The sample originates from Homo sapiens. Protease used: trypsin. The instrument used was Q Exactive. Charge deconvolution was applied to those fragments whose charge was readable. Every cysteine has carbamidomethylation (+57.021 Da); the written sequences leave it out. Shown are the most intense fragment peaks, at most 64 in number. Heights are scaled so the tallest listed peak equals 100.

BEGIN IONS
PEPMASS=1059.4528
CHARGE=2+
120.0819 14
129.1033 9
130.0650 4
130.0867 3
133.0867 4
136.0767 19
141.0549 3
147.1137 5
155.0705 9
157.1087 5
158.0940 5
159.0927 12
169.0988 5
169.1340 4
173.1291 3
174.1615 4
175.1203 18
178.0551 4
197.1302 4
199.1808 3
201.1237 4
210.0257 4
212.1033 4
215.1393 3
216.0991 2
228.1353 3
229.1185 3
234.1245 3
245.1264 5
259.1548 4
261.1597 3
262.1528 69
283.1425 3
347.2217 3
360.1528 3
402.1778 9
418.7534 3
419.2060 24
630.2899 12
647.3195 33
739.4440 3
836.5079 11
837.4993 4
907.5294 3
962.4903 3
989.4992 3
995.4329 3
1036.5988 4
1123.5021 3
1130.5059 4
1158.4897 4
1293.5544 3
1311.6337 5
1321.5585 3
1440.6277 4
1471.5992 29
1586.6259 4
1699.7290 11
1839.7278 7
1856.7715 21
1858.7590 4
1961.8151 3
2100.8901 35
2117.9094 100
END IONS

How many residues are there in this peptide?
16 amino acid residues.

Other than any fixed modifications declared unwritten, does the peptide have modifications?
No, none.

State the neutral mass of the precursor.
Mass (neutral) 2116.891 Da, computed as (m/z − 1.00728) × 2.

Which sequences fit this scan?
#1 RFDIDSCTYYFSWDSR - confident

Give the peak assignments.
175.12 -> y1, 262.15 -> y2, 1123.50 -> y8, 1471.60 -> y11, 1586.63 -> y12, 1699.73 -> y13, 1961.82 -> y15, 419.21 -> b3, 647.32 -> b5, 995.43 -> b8, 1158.49 -> b9, 1321.56 -> b10, 1856.77 -> b14, 157.11 -> y1-H2O, 158.09 -> y1-NH3, 245.13 -> y2-NH3, 360.15 -> y3-NH3, 402.18 -> b3-NH3, 630.29 -> b5-NH3, 1839.73 -> b14-NH3, 1130.51 -> a9, 2117.91 -> prec, 201.12 -> internal DI-CO, 229.12 -> internal DI, 120.08 -> imm. F, 136.08 -> imm. Y, 159.09 -> imm. W

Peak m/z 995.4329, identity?
It is b8 at m/z 995.4329: the first 8 residues (RFDIDSCT), charge 1+.

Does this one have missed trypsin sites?
The peptide has 1, after R1.

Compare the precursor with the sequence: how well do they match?
By calculation the m/z is 1059.4547, which means an error of -1.8 ppm.